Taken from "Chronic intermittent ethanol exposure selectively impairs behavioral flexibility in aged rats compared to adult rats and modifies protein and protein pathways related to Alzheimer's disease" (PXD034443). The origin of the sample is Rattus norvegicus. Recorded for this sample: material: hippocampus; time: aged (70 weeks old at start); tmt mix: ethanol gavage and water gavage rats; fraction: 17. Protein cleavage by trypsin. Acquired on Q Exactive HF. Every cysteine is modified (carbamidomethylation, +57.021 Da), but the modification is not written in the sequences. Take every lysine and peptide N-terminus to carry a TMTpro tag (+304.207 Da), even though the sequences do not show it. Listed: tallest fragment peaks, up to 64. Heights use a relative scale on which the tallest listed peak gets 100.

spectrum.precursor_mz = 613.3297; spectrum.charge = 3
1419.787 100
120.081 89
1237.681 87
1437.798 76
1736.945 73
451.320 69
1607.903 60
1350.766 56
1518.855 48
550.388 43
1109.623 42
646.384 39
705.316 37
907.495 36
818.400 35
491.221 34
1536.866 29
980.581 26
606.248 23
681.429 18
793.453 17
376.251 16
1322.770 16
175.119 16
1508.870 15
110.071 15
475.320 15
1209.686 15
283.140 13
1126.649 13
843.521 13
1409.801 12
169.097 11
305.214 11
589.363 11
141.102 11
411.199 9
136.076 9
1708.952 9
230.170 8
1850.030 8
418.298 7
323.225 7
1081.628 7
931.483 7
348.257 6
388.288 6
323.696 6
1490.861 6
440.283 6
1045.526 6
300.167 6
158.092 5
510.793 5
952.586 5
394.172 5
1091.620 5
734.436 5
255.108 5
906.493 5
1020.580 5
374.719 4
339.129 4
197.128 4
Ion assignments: F immonium = 120.081; y1-NH3 = 158.092; y1 = 175.119; whole tag = 305.214; a1 = 348.257; b1 = 376.251; b2 = 475.320; y5 = 491.221; b3 = 589.363; y6 = 606.248; b4 = 646.384; y7 = 705.316; b5 = 793.453; y8 = 818.400; b6 = 907.495; y9 = 931.483; b7 = 1020.580; y10 = 1045.526
Shortlist:
- AVNGFNILVDGGSDR	high, 99%
PTMs: only the fixed ones
Elemental formula: C73[13C]7H129N21[15N]2O26
Bond coverage: 11 of 14
Cleavage: one end was not made by the enzyme
Residues whose order the peaks leave open: G11-D14